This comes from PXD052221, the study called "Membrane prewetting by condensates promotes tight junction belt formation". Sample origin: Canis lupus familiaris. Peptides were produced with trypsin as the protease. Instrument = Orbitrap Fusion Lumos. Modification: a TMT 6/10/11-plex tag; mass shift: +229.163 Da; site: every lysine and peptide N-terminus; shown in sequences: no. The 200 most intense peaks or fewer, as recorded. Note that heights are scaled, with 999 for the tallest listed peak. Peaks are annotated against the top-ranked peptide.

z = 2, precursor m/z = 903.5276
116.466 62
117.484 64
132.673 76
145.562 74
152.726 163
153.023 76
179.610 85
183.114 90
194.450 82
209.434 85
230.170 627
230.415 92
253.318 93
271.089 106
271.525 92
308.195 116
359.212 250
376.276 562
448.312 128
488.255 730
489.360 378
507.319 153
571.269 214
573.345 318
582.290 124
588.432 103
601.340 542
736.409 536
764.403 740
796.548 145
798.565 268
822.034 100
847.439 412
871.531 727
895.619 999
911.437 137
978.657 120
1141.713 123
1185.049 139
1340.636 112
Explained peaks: y1 +K = 376.276; y2 +I = 489.360; y3 +V = 588.432; y5 +PL = 798.565; y6 +P = 895.619; y6++ = 448.312; b1 +E = 359.212; b2 +E = 488.255; b3 +L = 601.340; b4 +Y = 764.403; b5 +M[+15.9949] = 911.437; y7-CH4SO = 978.657; y8-CH4SO = 1141.713; b5-CH4SO = 847.439; a3 = 573.345; a4 = 736.409; prec-CH4SO++ = 871.531; internal PPL = 308.195; tag ion = 230.170
Proposed peptides:
1. EELYM[+15.9949]PPLVIK (99%)
Mods: oxidation on M5; Formula: C79[13C]8H142N14[15N]2O22S; Backbone bonds with an ion: 9 of 10; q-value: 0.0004